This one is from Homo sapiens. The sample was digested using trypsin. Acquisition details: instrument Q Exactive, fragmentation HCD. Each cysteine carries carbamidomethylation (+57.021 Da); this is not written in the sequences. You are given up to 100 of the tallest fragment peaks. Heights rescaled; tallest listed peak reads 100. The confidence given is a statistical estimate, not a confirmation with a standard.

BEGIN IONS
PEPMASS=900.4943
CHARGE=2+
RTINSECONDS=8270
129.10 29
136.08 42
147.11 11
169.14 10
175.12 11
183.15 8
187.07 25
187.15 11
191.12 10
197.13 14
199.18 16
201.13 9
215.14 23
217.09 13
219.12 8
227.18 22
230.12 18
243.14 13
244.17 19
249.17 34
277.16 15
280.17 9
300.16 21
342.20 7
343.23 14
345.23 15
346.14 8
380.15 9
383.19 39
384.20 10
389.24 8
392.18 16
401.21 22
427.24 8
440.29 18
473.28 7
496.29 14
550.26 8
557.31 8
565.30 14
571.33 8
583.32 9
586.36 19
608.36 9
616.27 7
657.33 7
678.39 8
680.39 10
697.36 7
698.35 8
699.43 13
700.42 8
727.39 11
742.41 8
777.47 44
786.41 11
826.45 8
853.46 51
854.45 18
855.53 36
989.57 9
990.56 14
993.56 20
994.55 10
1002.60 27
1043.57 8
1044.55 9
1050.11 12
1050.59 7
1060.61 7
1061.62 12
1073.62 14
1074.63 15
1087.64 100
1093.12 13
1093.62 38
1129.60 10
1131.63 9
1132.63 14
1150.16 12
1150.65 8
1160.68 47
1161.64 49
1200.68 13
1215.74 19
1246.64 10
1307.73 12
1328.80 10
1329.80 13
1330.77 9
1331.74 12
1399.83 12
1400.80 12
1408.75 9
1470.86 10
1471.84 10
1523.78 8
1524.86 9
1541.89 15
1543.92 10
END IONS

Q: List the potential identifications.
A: LYDTFSAFGVILQTPK
Reliability: 0.99

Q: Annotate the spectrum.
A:
147.11,y1
244.17,y2
473.28,y4
586.36,y5
699.43,y6
855.53,y8
1002.60,y9
1073.62,y10
1160.68,y11
1307.73,y12
277.16,b2
392.18,b3
129.10,y1-H2O
136.08,immonium Y
1074.63,y10 iso1

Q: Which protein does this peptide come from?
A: Splicing factor 3B subunit 4 (SF3B4, Q15427), residues 116 to 131.

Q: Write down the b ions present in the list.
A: b2 and b3.